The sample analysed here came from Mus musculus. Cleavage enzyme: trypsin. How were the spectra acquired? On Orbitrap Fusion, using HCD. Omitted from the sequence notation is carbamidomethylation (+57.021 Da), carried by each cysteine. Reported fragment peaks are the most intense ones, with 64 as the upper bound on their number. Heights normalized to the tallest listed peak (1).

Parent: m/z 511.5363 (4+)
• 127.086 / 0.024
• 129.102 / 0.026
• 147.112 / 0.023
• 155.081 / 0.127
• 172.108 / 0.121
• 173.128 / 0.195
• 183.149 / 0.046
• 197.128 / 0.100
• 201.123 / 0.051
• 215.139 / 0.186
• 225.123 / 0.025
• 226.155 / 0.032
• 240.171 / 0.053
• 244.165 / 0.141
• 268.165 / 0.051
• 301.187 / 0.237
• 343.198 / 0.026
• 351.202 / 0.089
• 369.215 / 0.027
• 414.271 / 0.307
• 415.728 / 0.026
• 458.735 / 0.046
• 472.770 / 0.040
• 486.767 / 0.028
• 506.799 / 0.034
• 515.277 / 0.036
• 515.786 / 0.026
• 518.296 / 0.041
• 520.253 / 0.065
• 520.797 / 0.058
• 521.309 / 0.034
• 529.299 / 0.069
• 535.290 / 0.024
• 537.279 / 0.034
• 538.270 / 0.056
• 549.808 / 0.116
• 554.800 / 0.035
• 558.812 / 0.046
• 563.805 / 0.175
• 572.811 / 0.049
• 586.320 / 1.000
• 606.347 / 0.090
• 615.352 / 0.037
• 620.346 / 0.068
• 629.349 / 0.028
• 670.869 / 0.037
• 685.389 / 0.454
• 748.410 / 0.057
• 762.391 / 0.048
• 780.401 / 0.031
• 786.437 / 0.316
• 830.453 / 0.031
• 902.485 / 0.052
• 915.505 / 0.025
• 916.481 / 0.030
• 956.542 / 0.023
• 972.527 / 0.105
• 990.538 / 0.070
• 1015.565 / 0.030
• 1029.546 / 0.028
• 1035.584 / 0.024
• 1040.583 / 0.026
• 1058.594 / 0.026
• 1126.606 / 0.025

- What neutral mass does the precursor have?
  Subtract 1.00728 from the m/z and multiply the result by 4: 2042.116 Da.

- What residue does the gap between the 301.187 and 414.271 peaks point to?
  The observed gap, 113.084, agrees with the residue mass of leucine or isoleucine (L/I), 113.084.

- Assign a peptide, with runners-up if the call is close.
    EIGTHK[GG]PLPGITVGDIGPK (prob. 99%)

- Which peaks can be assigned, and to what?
  127.09 (int(PG-CO)); 129.10 (y1-H2O+); 147.11 (y1+); 155.08 (int(PG)); 173.13 (int(TV-CO)); 201.12 (int(TV)); 215.14 (a2+); 225.12 (b2-H2O+); 226.16 (y2-H2O+); 244.17 (y2+); 268.17 (int(LPG)); 301.19 (y3+); 343.20 (y7++); 369.22 (int(PGIT)); 414.27 (y4+); 486.77 (b8-H2O++); 518.30 (y11-H2O++); 520.25 (b5-H2O+); 529.30 (y5+); 535.29 (b9-H2O++); 538.27 (int(GTHK[GG])); 563.81 (b10-H2O++); 572.81 (b10++); 586.32 (y6+); 620.35 (b11-H2O++); 629.35 (b11++); 670.87 (b12-H2O++); 685.39 (y7+); 762.39 (b6-H2O+); 780.40 (b6+); 786.44 (y8+); 956.54 (y10+); 972.53 (b8-H2O+); 990.54 (b8+); 1035.58 (y11-H2O+); 1126.61 (b10-H2O+)

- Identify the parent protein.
  Peroxisomal acyl-coenzyme A oxidase 1 (Acox1, Q9R0H0), residues 211 to 229 (other genes whose proteins hold it: 2).

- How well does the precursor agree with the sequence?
  Using the theoretical m/z of 511.5363, one obtains an error of 0.0 ppm.

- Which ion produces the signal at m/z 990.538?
  m/z 990.538, ion b8+, the first 8 residues (EIGTHKPL), charge 1+.